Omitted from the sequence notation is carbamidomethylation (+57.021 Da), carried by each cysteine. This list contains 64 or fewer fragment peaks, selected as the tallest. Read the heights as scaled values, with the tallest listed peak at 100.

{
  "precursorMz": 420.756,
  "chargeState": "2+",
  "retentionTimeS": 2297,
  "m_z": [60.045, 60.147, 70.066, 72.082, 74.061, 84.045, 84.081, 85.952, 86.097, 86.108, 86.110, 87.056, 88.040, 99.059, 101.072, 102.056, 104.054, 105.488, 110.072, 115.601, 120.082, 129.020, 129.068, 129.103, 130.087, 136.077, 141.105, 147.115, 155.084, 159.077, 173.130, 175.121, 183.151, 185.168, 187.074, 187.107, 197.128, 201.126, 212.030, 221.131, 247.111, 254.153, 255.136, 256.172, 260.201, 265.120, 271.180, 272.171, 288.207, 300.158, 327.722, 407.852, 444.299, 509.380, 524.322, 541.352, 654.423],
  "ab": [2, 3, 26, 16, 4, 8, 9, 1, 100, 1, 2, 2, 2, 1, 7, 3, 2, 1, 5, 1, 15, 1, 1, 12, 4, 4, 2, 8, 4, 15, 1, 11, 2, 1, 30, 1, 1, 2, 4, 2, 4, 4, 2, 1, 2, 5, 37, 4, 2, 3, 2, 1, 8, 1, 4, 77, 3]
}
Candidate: DALPGVLR, 95%
PTMs: none | Monoisotopic mass: 839.4865 Da | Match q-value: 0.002 | Neutral mass: 839.497 Da | Stretches of unproven order: D1-A2, G5-V6
Annotation: 175.121 y1, 288.207 y2, 444.299 y4, 541.352 y5, 271.180 y5^2+, 327.722 y6^2+, 187.074 b2, 300.158 b3, 524.322 y5-17, 88.040 a1, 159.077 a2, 155.084 internal PG, 254.153 internal PGV, 70.066 immonium P, 72.082 immonium V, 86.097 immonium L/I

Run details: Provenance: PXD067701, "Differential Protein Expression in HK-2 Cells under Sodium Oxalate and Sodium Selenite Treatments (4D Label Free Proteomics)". The biological material was derived from Homo sapiens. Sample conditions: strain: HK-2; material: cells. Protease: trypsin. Data were collected with HCD fragmentation on Q Exactive.